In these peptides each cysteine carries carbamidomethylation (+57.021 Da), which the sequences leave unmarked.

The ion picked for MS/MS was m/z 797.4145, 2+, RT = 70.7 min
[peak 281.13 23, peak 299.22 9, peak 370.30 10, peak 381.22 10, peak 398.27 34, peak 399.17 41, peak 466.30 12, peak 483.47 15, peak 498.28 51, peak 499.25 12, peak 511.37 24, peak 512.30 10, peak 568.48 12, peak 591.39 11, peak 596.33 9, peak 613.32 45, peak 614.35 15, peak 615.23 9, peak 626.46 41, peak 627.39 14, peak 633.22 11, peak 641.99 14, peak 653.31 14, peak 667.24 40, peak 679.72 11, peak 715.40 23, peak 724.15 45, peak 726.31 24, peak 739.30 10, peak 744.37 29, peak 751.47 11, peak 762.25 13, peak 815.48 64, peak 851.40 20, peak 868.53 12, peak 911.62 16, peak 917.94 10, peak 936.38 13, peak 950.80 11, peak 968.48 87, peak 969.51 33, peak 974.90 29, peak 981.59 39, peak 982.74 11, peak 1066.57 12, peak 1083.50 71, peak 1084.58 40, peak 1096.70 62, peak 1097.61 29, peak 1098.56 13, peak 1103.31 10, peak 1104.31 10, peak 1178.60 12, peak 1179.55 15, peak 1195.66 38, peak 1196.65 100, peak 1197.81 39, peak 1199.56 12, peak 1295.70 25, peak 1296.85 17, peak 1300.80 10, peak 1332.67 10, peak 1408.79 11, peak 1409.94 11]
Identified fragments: {"399.17": "y3", "498.28": "y4", "613.32": "y5", "726.31": "y6", "968.48": "y9", "1083.50": "y10", "1196.65": "y11", "1295.70": "y12", "1408.79": "y13", "299.22": "b3", "398.27": "b4", "511.37": "b5", "626.46": "b6", "868.53": "b9", "981.59": "b10", "1096.70": "b11", "1195.66": "b12", "1332.67": "b13", "724.15": "b14^2", "596.33": "y5-17", "1179.55": "y11-17", "281.13": "b3-18", "851.40": "b9-17", "370.30": "a4", "483.47": "a5", "381.22": "y3-18 or b4-17", "1178.60": "y11-18 or b12-17", "499.25": "y4 M+1", "512.30": "b5 M+1", "614.35": "y5 M+1", "627.39": "b6 M+1", "969.51": "y9 M+1", "982.74": "b10 M+1", "1084.58": "y10 M+1", "1097.61": "b11 M+1", "1197.81": "y11 M+1", "1296.85": "y12 M+1", "1409.94": "y13 M+1"}
Candidates:
1. GKLVIDGNAIDVHNE (prob. 99%)
Modified residues: none
Formula: C68H112N20O24
Calculated monoisotopic mass: 1592.8158 Da
Error: -0.9 ppm
Cleavages seen: 11 of 14
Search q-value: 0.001
Source protein: Glyceraldehyde-3-phosphate dehydrogenase 1 (tdh1, P78958)
Measured neutral mass: 1592.814 Da
Specificity: one end was not made by the enzyme
Residues the ladder does not order: G1-K2, G7-A9

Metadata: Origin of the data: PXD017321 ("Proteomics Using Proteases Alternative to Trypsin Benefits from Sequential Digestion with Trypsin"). Material from Schizosaccharomyces pombe OY26 was analysed. Cells lysed in RIPA with protease inhibitors, short in-gel run on 4-12% Bis-Tris gel, reduction/alkylation, in-gel digestion (AspN or GluC, 16 h), C18 StageTip desalting; nanoLC C18 110 min gradient, Orbitrap Elite, top-20 CID in ion trap. Sample details: strain: oy26; material: whole cell lysate; extract: in-gel digest with GluC. Digestion: Glu-C. Mass spectrometer: LTQ Orbitrap Elite. Fragmentation method: CID. Fragment m/z values are accurate only to about 0.5.